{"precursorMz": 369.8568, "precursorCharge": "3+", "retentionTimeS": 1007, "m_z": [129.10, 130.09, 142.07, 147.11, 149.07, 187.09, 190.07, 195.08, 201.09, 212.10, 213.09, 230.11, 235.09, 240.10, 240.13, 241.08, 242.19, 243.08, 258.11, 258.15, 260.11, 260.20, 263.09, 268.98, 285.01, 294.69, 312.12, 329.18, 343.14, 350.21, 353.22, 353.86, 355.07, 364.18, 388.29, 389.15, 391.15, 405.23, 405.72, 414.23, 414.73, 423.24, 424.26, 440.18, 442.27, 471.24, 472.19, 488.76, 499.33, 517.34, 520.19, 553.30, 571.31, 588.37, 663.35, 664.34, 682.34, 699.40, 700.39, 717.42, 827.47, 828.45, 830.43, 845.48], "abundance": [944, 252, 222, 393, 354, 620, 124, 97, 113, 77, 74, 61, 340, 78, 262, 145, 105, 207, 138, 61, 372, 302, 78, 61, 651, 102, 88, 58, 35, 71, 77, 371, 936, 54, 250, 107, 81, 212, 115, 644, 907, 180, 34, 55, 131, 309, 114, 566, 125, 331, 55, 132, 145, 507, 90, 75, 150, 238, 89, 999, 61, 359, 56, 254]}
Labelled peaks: 147.11 -> y1 +K | 260.20 -> y2 +L | 388.29 -> y3 +K | 517.34 -> y4 +E | 588.37 -> y5 +A | 294.69 -> y5++ | 717.42 -> y6 +E | 845.48 -> y7 +Q | 423.24 -> y7++ | 488.76 -> y8++ +M | 263.09 -> b2 +MM | 391.15 -> b3 +Q | 520.19 -> b4 +E | 129.10 -> y1-H2O | 130.09 -> y1-NH3 | 242.19 -> y2-H2O | 499.33 -> y4-H2O | 699.40 -> y6-H2O | 700.39 -> y6-NH3 | 350.21 -> y6-H2O++ | 827.47 -> y7-H2O | 828.45 -> y7-NH3 | 414.23 -> y7-H2O++ | 414.73 -> y7-NH3++ | 235.09 -> a2 | 364.18 -> prec-NH3+++ | 201.09 -> EA internal | 230.11 -> QE-CO internal | 240.10 -> QE-H2O internal | 240.13 -> EK-H2O internal | 258.11 -> QE internal | 258.15 -> EK internal | 260.11 -> MQ internal | 329.18 -> AEK internal | 389.15 -> MQE internal | 442.27 -> AEKL internal
Match: MMQEAEKLK
Match confidence: 0.99
Mass error: +2.0 ppm; Protein's organism: Homo sapiens; Precursor neutral mass: 1106.549 Da; Stretches of unproven order: none

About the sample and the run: Organism: Homo sapiens. Digestion: trypsin. The peptide ions were fragmented by HCD.